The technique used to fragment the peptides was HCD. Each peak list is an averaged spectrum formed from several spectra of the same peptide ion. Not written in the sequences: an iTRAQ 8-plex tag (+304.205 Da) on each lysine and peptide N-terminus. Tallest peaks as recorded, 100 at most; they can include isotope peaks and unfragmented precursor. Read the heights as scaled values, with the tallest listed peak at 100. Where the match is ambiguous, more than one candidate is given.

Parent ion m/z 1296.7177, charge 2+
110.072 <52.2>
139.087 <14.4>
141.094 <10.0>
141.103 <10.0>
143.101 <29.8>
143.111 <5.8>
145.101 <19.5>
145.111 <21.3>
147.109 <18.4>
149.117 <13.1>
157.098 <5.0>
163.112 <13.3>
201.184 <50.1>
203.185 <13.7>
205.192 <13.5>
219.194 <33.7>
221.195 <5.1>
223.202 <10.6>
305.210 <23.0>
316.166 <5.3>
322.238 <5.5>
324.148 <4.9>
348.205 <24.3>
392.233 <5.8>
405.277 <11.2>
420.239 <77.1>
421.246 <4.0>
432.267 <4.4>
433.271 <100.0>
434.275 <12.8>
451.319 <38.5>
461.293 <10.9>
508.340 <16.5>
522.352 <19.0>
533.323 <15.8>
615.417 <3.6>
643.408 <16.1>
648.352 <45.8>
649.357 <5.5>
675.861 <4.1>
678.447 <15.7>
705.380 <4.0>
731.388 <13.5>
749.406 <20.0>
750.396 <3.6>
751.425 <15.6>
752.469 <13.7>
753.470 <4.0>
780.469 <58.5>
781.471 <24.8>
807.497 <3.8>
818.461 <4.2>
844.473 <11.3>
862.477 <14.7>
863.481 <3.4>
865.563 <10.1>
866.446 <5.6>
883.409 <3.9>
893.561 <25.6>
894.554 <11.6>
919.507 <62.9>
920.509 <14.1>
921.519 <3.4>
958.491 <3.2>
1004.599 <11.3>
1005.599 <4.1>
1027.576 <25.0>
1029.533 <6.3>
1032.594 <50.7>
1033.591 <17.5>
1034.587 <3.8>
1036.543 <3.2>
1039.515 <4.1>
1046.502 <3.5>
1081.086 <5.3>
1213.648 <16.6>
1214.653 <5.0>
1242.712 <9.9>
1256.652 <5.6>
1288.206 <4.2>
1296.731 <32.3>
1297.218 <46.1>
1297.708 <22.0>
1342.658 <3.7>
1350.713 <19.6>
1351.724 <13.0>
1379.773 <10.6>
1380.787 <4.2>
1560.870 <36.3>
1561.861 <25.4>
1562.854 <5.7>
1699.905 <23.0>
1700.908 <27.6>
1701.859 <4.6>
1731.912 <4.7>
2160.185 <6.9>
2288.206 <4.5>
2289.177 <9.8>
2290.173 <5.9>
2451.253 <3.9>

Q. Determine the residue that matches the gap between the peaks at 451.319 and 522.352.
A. The distance between the peaks is 71.033, which fits the residue mass of alanine (A), 71.037.

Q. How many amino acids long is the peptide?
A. Residue count: 18.

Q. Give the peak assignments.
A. 110.072 Imm-H, 157.098 int GV, 305.210 tag ion, 324.148 int HW, 348.205 int PIH, 420.239 b1, 421.246 b1 iso1, 451.319 y1, 461.293 int IPIH, 522.352 y2, 533.323 b2, 648.352 b3, 649.357 b3 iso1, 675.861 y9²⁺, 678.447 y4, 731.388 b4-H2O, 749.406 b4, 807.497 y5, 844.473 b5-H2O, 862.477 b5, 863.481 b5 iso1, 919.507 b6, 920.509 b6 iso1, 921.519 b6 iso2, 1004.599 a7, 1005.599 a7 iso1, 1027.576 y7, 1032.594 b7, 1033.591 b7 iso1, 1034.587 b7 iso2, 1213.648 y8, 1214.653 y8 iso1, 1242.712 b9, 1288.206 prec-NH3²⁺, 1296.731 prec²⁺, 1297.218 prec²⁺ iso1, 1297.708 prec²⁺ iso2, 1350.713 y9, 1351.724 y9 iso1, 1379.773 b10, 1380.787 b10 iso1, 1560.870 y11, 1561.861 y11 iso1, 1562.854 y11 iso2

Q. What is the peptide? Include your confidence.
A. DIDTIGIPIHWGYEGVAK (very strong)

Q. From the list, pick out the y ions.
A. y1, y2, y4, y5, y7, y8, y9 and y11.

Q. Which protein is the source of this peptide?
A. Formate dehydrogenase-O major subunit (fdoG, P32176), residues 967 to 984.

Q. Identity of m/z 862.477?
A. At m/z 862.477: b5, corresponding to the first 5 residues (DIDTI), charge 1+.

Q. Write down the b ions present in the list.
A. b1, b2, b3, b4, b5, b6, b7, b9 and b10.